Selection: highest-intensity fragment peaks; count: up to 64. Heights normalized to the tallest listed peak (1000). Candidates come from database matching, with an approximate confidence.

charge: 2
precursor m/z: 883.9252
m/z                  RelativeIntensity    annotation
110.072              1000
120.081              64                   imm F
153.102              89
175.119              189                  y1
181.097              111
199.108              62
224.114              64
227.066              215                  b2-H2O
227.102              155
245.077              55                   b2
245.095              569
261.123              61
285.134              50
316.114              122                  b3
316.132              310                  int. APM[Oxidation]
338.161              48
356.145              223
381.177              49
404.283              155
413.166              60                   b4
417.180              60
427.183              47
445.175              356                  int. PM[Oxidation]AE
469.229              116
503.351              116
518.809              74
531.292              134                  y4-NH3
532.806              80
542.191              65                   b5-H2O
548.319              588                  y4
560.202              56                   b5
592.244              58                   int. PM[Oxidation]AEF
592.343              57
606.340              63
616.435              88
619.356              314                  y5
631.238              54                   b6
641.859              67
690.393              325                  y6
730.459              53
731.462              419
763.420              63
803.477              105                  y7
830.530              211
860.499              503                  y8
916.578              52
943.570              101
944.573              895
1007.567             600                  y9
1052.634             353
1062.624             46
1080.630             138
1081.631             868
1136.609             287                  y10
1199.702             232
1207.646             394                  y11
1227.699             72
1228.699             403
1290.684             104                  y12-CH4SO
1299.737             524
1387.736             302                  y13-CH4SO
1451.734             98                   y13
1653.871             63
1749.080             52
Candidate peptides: {"[Acetyl]-SDAPM[Oxidation]AEFGLAAPYLR": "99%"}
Precursor mass error: +0.7 ppm
Share of listed intensity explained: 40%
Bond coverage: 12 of 15
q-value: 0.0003
From protein: Myosin-6 (LOC103065347, A0A9F5JBQ6)
Order taken from the database: S1-D2, P13-L15

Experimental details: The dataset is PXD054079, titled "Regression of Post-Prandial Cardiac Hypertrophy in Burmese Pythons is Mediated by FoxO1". The sample analysed here came from Python bivittatus. Recorded for this sample: material: heart ventricle tissue; mixed: pooled feeding timepoints (TMT multiplex). Proteins were cut into peptides with trypsin. Instrument used: Q Exactive HF-X. Where isotope peaks gave a fragment's charge, it was converted to its singly charged m/z.